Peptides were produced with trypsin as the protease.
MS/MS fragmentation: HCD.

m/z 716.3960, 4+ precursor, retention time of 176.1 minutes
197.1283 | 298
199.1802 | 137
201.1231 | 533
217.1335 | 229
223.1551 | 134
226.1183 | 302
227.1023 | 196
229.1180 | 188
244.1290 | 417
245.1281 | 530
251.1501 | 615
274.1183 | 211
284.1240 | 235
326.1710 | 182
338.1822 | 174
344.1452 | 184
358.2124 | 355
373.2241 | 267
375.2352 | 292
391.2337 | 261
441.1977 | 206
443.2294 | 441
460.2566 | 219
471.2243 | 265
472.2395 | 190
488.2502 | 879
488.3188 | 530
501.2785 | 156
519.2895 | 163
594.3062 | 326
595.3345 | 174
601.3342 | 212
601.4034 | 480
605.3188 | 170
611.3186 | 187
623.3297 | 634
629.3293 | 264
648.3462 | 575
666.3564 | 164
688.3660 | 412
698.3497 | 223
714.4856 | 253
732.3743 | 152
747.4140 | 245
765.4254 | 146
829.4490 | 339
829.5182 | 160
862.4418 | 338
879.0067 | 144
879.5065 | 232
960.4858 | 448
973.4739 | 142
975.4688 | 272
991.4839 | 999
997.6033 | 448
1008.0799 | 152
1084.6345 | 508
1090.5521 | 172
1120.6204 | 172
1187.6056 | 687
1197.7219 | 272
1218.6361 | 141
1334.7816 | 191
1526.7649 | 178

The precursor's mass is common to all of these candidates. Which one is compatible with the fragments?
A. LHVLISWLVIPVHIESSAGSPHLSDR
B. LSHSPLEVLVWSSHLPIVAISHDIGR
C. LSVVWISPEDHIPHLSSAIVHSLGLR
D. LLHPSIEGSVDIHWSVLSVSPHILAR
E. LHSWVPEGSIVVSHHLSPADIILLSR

Which one? E, LHSWVPEGSIVVSHHLSPADIILLSR. Tally of matched b and y ions: 1 for A, 3 for B, 2 for C, 0 for D and 15 for E.

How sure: 99%
Identified fragments: 375.2352 is y3 | 488.3188 is y4 | 601.4034 is y5 | 714.4856 is y6 | 829.5182 is y7 | 997.6033 is y9 | 1084.6345 is y10 | 1197.7219 is y11 | 1334.7816 is y12 | 879.0067 is y16^2 | 1120.6204 is y21^2 | 747.4140 is y21^3 | 251.1501 is b2 | 338.1822 is b3 | 623.3297 is b5 | 358.2124 is y3-17 | 605.3188 is b5-18 | 975.4688 is b9-18 | 223.1551 is a2 | 595.3345 is a5 | 284.1240 is internal PEG | 326.1710 is internal VPE | 879.5065 is y16^2+i